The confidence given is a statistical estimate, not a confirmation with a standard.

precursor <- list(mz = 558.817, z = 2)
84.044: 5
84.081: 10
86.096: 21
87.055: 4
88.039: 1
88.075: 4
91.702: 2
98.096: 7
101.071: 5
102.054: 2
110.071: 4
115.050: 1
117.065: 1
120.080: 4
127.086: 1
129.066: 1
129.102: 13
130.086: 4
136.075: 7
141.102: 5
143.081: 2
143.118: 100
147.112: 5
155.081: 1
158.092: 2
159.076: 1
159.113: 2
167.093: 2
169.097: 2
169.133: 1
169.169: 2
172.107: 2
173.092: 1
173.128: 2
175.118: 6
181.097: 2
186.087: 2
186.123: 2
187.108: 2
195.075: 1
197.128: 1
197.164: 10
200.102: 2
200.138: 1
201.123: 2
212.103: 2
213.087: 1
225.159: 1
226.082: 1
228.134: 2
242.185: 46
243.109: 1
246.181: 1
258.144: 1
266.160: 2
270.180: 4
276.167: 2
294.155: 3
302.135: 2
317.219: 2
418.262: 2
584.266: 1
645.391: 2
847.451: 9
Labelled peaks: a1 (143.118), a2 (242.185), imm L/I (86.096), y1-H2O (129.102), imm K-NH3 (84.081), y8 (847.451), imm Q (101.071), y1 (147.112), imm Q-NH3 (84.044), b2 (270.180), y1-NH3 (130.086), y4 (418.262), internal VS-H2O (169.097), internal VS (187.108), y6 (645.391), internal VQ (228.134), internal VSD (302.135), internal VS-CO (159.113), y3 (317.219), internal TA-H2O (155.081), imm D (88.039), y2 (246.181), internal TA (173.092), internal VQ-CO (200.138)
Interpretation: [Carbamidomethyl]-LVSDVQTAVK
Conf.: favoured
Precursor neutral mass: 1115.619 Da

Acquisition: Sample conditions: genotype: wild type. The proteins were cleaved with trypsin. The peptide ions were fragmented by HCD.